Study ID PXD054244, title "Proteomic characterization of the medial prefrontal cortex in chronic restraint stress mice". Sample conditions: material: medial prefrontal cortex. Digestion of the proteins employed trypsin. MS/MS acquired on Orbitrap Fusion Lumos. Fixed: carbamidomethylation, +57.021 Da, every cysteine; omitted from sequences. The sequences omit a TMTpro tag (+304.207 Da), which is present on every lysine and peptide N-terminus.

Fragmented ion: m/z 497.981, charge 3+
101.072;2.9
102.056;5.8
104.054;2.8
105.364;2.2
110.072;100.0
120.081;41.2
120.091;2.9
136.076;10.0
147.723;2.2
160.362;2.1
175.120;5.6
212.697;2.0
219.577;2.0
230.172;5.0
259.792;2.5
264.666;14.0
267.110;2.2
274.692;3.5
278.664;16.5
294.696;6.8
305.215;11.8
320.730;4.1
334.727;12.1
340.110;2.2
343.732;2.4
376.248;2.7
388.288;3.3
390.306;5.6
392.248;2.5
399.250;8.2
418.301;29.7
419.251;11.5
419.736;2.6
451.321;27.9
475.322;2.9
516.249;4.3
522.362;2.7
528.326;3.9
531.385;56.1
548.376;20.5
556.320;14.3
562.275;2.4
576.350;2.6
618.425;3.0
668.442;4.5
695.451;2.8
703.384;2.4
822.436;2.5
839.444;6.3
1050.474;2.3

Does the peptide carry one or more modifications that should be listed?
No, nothing to report.

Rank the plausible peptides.
LLHEFPK
Match probability: 0.99

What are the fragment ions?
immonium E	102.056
immonium H	110.072
immonium F	120.081
internal HE	267.110
y2^2	274.692
cleaved tag	305.215
b3^2	334.727
a1	390.306
b4^2	399.250
b1	418.301
y1	451.321
b2	531.385
y2	548.376
b3	668.442
y3	695.451

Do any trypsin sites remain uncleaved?
None.

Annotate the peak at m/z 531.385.
The signal at m/z 531.385 corresponds to b2, namely the first 2 residues (LL), charge 1+.

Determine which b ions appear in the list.
b1, b2, b3 and b4.